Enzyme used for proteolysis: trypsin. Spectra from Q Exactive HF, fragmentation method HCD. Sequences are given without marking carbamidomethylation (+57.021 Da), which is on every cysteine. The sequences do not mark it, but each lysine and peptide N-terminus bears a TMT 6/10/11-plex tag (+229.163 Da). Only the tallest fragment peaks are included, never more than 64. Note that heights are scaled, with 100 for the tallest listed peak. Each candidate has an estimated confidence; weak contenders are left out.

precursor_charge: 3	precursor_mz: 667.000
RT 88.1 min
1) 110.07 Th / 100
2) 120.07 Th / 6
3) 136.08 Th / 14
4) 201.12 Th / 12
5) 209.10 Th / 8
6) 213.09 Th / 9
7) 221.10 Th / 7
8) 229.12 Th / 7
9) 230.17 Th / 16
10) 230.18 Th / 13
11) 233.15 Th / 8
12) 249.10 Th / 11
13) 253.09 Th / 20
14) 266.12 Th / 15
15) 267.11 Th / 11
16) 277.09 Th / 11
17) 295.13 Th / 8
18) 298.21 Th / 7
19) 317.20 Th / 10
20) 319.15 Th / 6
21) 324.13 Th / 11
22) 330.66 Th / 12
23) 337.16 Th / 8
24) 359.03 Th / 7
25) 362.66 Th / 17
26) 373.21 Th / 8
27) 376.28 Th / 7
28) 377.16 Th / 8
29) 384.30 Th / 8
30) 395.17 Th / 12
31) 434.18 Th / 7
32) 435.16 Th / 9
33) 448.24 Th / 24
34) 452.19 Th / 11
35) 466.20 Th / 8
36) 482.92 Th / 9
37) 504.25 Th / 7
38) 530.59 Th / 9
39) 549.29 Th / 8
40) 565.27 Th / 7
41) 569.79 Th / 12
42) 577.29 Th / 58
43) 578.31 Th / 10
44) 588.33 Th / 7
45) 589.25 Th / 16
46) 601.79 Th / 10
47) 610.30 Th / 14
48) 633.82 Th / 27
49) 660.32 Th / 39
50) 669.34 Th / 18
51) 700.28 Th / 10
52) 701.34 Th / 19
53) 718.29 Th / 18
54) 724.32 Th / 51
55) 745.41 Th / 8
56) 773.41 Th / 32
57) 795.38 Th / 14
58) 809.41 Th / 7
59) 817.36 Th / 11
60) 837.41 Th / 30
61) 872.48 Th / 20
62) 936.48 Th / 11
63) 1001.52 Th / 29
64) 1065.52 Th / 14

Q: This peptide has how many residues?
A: It contains 15 residues.

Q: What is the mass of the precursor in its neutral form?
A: Result 1997.978 Da; calc: (m/z − 1.00728) × 3.

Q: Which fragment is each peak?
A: 110.07: immonium H, 120.07: y1, 230.17: whole tag, 233.15: y2, 317.20: b1, 324.13: internal-AHD, 337.16: internal-HQA, 377.16: internal-EHQ-H2O, 395.17: internal-EHQ, 448.24: b2, 452.19: internal-QAHD, 466.20: internal-EHQA, 549.29: a3, 577.29: b3, 601.79: b8^2, 660.32: b4-CH4SO, 701.34: b10^2, 724.32: b4, 773.41: b5-CH4SO, 809.41: a5, 837.41: b5, 872.48: b6-CH4SO, 936.48: b6, 1001.52: b7-CH4SO, 1065.52: b7

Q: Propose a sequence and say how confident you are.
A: SMEM[Oxidation]LVEHQAHDILT
Estimated confidence: 99%
Not ruled out: none found